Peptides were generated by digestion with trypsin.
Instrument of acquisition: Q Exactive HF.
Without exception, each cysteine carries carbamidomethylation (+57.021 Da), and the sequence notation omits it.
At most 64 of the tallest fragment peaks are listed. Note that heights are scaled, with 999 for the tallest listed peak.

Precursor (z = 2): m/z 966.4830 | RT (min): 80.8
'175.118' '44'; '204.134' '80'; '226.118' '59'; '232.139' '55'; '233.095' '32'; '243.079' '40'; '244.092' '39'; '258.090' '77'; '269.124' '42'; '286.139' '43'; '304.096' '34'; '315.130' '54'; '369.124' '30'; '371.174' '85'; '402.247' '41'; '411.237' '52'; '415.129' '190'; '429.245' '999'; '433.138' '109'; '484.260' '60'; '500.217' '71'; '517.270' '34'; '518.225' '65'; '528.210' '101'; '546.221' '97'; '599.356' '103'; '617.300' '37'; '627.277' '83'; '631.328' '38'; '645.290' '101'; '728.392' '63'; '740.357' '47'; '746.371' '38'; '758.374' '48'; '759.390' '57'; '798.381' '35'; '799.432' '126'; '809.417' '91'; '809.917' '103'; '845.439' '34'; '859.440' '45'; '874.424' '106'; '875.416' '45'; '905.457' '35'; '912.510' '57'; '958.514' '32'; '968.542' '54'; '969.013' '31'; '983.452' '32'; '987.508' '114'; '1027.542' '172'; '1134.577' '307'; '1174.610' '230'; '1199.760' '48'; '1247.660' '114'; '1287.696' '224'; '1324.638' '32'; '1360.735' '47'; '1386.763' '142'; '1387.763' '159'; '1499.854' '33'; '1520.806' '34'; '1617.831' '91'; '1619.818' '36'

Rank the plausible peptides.
1. ENAPCLIFIDEIDAVGR, 0.99

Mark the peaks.
  175.118 y(1)+
  232.139 y(2)+
  244.092 b(2)+
  286.139 internal DAV
  315.130 b(3)+
  371.174 internal PCL
  402.247 y(4)+
  484.260 internal PCLI
  517.270 y(5)+
  631.328 internal PCLIF
  759.390 y(7)+
  798.381 b(7)+
  809.417 y(14)++
  809.917 y(14)++ iso1
  874.424 y(8)+
  987.508 y(9)+
  1134.577 y(10)+
  1247.660 y(11)+
  1360.735 y(12)+
  1617.831 y(14)+

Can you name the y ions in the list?
y1, y2, y4, y5, y7, y8, y9, y10, y11, y12 and y14.

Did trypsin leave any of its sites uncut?
No missed sites.

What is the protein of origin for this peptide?
ATP-dependent zinc metalloprotease FtsH 2 (ftsH2, Q55700), residues 262 to 278.